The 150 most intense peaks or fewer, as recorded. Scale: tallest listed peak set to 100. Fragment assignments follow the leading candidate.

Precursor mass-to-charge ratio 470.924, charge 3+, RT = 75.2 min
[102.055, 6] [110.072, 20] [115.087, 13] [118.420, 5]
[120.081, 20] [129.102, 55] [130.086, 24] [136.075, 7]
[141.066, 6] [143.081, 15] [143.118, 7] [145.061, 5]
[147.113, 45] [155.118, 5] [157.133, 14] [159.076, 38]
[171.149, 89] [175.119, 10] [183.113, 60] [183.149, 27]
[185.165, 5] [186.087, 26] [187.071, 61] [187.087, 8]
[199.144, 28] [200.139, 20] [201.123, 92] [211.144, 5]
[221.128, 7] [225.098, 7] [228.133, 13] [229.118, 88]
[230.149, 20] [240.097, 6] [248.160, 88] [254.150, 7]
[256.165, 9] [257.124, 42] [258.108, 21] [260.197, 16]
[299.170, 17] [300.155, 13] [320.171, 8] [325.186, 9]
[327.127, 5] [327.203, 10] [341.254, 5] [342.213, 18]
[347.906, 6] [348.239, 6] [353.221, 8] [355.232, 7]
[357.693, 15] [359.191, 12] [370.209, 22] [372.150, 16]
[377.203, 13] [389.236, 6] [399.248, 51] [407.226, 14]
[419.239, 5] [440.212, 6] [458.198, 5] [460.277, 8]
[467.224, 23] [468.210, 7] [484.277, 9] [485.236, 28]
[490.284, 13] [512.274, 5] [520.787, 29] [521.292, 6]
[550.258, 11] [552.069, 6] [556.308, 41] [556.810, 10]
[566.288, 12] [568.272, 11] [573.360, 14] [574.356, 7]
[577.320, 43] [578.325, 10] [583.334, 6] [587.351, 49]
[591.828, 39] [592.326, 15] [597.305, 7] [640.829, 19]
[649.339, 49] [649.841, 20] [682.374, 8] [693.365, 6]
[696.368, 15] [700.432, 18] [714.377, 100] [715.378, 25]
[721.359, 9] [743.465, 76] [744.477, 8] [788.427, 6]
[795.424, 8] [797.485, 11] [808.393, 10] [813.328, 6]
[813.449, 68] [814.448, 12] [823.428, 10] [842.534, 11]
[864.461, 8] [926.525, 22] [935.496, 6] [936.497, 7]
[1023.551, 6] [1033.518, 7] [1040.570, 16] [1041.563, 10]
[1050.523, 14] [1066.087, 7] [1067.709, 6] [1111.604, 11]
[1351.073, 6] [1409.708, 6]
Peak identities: 147.113 is y1 +K, 248.160 is y2 +T, 377.203 is y3 +E, 490.284 is y4 +I, 577.320 is y5 +S, 714.377 is y6 +H, 357.693 is y6^2, 813.449 is y7 +V, 407.226 is y7^2, 926.525 is y8 +L, 1040.570 is y9 +N, 520.787 is y9^2, 1111.604 is y10 +A, 556.308 is y10^2, 591.828 is y11^2 +A, 649.339 is y12^2 +D, 229.118 is b2 +LD, 300.155 is b3 +A, 485.236 is b5 +AN, 129.102 is y1-H2O, 130.086 is y1-NH3, 230.149 is y2-H2O, 359.191 is y3-H2O, 696.368 is y6-H2O, 1023.551 is y9-NH3, 512.274 is y9-NH3^2, 640.829 is y12-NH3^2, 467.224 is b5-H2O, 468.210 is b5-NH3, 201.123 is a2, 115.087 is internal-AA-CO, 143.081 is internal-AA, 159.076 is internal-DA-CO, 186.087 is internal-AN, 187.071 is internal-DA, 200.139 is internal-NL-CO, 225.098 is internal-HS, 228.133 is internal-NL, 257.124 is internal-AAN, 258.108 is internal-DAA, 299.170 is internal-ANL, 327.203 is internal-NLV, 370.209 is internal-AANL, 372.150 is internal-DAAN, 102.055 is Imm-E, 110.072 is Imm-H, 521.292 is y9^2 M+1, 556.810 is y10^2 M+1, 578.325 is y5 M+1, 592.326 is y11^2 M+1, 649.841 is y12^2 M+1, 715.378 is y6 M+1, 814.448 is y7 M+1
Proposed sequence: LDAANLVHSIETK (secure)
Mods: none
Formula: C61H103N17O21
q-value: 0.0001
Protein: VHS domain-containing protein (AXG93_3005s1230, A0A176WLE0)
Position in protein: 302-314
Species: Marchantia polymorpha

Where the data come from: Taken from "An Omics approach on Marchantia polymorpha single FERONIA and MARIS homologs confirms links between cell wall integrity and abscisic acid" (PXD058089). Organism(s): Marchantia polymorpha. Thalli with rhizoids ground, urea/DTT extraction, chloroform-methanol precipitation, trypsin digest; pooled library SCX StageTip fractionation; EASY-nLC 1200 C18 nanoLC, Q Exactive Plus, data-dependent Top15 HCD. Sample conditions: run type: fraction series; material: thallus with rhizoids; pooled conditions: Tak-1, Tak-2, Mpfer-1, Mpmri-1; extract: strong cation exchange fractionation; fraction: SCX fraction 7. Peptides were produced with trypsin as the protease. The spectra come from Q Exactive Plus, and fragmentation was by HCD.